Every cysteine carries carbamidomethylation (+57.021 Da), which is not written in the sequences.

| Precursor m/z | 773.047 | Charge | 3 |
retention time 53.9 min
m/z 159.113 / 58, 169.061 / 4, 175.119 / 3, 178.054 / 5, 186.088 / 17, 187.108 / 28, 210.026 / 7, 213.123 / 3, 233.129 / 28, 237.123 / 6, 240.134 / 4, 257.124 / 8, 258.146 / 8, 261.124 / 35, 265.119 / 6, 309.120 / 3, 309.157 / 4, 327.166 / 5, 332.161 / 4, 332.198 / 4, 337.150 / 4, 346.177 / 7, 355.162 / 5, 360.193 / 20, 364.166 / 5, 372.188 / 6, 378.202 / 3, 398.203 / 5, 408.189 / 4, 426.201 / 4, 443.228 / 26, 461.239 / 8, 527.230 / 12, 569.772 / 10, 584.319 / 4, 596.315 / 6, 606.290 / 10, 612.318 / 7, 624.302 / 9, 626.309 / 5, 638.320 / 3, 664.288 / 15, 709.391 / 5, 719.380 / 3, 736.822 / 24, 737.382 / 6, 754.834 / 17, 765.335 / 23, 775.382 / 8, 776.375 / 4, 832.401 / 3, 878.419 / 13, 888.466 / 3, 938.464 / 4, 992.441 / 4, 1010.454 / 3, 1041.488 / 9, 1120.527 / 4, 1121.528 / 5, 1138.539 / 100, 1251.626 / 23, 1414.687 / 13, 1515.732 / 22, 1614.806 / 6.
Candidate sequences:
  SVANAPYVTYLPYITHYGCK (99%)
Chemical formula: C108H157N25O30S
Theoretical neutral mass: 2316.1249 Da
Matched intensity: 78%
Measured neutral mass: 2316.119 Da
Ions assigned: 364.17 y3+, 527.23 y4+, 664.29 y5+, 765.34 y6+, 878.42 y7+, 1041.49 y8+, 1138.54 y9+, 569.77 y9++, 1251.63 y10+, 626.31 y10++, 1414.69 y11+, 1515.73 y12+, 1614.81 y13+, 187.11 b2+, 258.15 b3+, 372.19 b4+, 443.23 b5+, 1120.53 y9-H2O+, 240.13 b3-H2O+, 355.16 b4-NH3+, 426.20 b5-NH3+, 159.11 a2+, 186.09 int(AN), 233.13 int(PY-CO), 237.12 int(TY-CO), 257.12 int(ANA), 261.12 int(PY), 265.12 int(TY), 332.16 int(APY), 360.19 int(PYV), 378.20 int(TYL), 461.24 int(PYVT), 612.32 int(PYITH), 624.30 int(PYVTY), 775.38 int(PYITHY), 1121.53 y9-H2O+ iso1

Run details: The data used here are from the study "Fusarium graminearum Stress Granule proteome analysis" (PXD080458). Sample organism: Fusarium graminearum. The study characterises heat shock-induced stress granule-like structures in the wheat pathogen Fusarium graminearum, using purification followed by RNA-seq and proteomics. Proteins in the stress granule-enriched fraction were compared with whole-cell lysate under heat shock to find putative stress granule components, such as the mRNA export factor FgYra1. Recorded for this sample: extract: stress granule-enriched fraction. Proteolytic enzyme: trypsin. Instrument: Q Exactive.